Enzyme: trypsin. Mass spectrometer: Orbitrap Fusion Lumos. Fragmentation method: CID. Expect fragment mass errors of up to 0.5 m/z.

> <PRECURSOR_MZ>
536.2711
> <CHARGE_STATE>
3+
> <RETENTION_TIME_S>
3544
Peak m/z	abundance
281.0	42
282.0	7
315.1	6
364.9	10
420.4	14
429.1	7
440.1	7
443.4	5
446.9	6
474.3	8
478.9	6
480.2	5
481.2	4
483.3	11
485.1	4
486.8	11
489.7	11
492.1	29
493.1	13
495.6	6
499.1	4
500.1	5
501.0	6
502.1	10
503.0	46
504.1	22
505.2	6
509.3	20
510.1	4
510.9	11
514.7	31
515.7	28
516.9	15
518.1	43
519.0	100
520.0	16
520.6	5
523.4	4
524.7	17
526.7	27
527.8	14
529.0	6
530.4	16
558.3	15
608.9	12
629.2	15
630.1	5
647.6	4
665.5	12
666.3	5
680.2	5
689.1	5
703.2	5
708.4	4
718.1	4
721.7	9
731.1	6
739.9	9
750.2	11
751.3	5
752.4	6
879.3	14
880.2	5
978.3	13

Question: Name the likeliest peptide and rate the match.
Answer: RPFFSDEVHPFTK (confidence 99%)

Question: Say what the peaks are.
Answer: y4 at 492.1 | y5 at 629.2 | y6²⁺ at 364.9 | y7²⁺ at 429.1 | y8²⁺ at 486.8 | b6 at 750.2 | b7 at 879.3 | b7²⁺ at 440.1 | b8 at 978.3 | b8²⁺ at 489.7 | b9²⁺ at 558.3 | b11²⁺ at 680.2 | y4-H2O at 474.3 | b12-H2O²⁺ at 721.7 | y5+i at 630.1 | b6+i at 751.3 | b7+i at 880.2